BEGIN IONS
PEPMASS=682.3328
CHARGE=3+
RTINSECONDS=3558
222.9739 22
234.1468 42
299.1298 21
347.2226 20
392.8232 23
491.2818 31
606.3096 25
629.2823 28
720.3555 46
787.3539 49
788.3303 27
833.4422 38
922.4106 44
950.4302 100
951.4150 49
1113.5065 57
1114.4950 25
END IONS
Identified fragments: b8 (950.4302), b9 (1113.5065), b7 (787.3539), y7 (720.3555), y2 (234.1468), y8 (833.4422), y5 (491.2818), b5 (629.2823), y6 (606.3096), y3 (347.2226)
Proposed peptide: VREEDSAYYVLNN[+0.9840]GSISK
Reliability: 98%
Modifications: deamidation on N13
Calculated mass: 2043.9749 Da
Mass error: +0.8 ppm
Explained intensity: 67%
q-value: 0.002
Organism: Streptococcus pneumoniae
Order taken from the database: V1-D5, S6-A7, G14-S15, S17-K18

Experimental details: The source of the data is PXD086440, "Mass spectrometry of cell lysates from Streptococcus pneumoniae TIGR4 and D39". Organisms in this study: Streptococcus pneumoniae TIGR4 and Streptococcus pneumoniae D39. Cell lysates of Streptococcus pneumoniae strains TIGR4, a TIGR4 prp deletion mutant and D39 were fractionated by size-exclusion chromatography to identify an unknown protease. Protein bands from SDS-PAGE of the collected fractions were excised and identified by LC-MS/MS. The enzyme used for digestion was trypsin. Precursors were fragmented using HCD; instrument: Q Exactive HF.